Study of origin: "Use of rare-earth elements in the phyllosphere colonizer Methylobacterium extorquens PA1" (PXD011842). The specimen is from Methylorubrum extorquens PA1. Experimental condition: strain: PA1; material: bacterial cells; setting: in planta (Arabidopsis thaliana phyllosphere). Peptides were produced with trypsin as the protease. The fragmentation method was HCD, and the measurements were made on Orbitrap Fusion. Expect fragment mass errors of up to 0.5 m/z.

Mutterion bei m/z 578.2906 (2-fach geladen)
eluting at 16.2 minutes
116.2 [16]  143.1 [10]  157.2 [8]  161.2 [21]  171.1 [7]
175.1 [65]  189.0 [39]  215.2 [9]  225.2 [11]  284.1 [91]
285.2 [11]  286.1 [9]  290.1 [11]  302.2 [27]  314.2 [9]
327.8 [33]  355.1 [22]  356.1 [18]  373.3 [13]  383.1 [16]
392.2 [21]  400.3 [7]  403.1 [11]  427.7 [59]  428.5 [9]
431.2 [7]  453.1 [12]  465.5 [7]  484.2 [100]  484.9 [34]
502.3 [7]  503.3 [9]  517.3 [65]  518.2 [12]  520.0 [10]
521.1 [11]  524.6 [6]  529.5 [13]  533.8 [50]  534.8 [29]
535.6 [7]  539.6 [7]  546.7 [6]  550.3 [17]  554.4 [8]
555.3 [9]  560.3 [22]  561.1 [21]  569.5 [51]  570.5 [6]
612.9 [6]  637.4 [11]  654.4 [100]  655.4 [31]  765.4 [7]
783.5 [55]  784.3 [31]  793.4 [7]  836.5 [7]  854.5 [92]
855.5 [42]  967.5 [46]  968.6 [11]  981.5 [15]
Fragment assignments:
175.1  y1 +R
290.1  y2 +D
403.1  y3 +L
517.3  y4 +N
654.4  y5 +H
327.8  y5^2+
783.5  y6 +E
392.2  y6^2+
854.5  y7 +A
427.7  y7^2+
967.5  y8 +L
189.0  b2 +ST
302.2  b3 +L
373.3  b4 +A
502.3  b5 +E
981.5  b9
637.4  y5-17
765.4  y6-18
836.5  y7-18
171.1  b2-18
284.1  b3-18
161.2  a2
484.2  y8^2+ or b5-18
569.5  precursor-18^2+
518.2  y4 isotope
655.4  y5 isotope
784.3  y6 isotope
855.5  y7 isotope
968.6  y8 isotope
Interpretation: STLAEHNLDR
Reliability: very high
Alternatives: none in contention
Backbone bonds with an ion: 8 of 9
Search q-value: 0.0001
Neutral mass: 1154.567 Da
Order not fixed by the main ion series: S1-T2